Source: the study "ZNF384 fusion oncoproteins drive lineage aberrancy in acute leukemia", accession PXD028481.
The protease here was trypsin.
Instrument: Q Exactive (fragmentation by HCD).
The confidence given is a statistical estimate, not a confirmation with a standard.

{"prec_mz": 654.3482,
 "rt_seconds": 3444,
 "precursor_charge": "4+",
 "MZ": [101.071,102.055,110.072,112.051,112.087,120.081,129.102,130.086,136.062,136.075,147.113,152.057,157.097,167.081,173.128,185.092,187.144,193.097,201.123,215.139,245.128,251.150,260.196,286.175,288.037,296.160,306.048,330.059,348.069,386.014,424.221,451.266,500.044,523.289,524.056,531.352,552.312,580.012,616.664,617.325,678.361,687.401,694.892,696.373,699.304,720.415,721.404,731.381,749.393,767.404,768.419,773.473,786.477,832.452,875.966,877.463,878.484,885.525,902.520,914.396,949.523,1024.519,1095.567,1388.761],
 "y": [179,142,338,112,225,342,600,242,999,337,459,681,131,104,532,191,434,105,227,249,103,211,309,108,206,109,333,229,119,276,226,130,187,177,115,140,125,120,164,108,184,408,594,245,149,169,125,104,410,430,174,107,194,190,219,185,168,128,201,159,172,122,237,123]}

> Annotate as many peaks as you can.
m/z 147.113: y1 +K
m/z 260.196: y2 +L
m/z 187.144: y3(2+) +I
m/z 531.352: y5 +SA
m/z 773.473: y7 +EL
m/z 902.520: y8 +E
m/z 694.892: y12(2+)
m/z 832.452: y15(2+) +SST
m/z 875.966: y16(2+) +S
m/z 616.664: y17(3+) +P
m/z 201.123: b2 +TV
m/z 451.266: b4 +LH
m/z 552.312: b5 +T
m/z 696.373: b7 +GS
m/z 767.404: b8 +A
m/z 129.102: y1-H2O
m/z 130.086: y1-NH3
m/z 678.361: b7-H2O
m/z 749.393: b8-H2O
m/z 173.128: a2
m/z 157.097: int. PS-CO
m/z 167.081: int. PS-H2O
m/z 185.092: int. PS
m/z 245.128: int. PF
m/z 251.150: int. LH
m/z 102.055: E immonium
m/z 110.072: H immonium
m/z 120.081: F immonium

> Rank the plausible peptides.
TVLHTGSAPSSSTPFNKEELSAILK
Estimated probability: 99%
Alternative assignments: none close

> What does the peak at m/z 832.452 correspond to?
That peak, m/z 832.452, is y15(2+): the last 15 residues (SSTPFNKEELSAILK), charge 2+.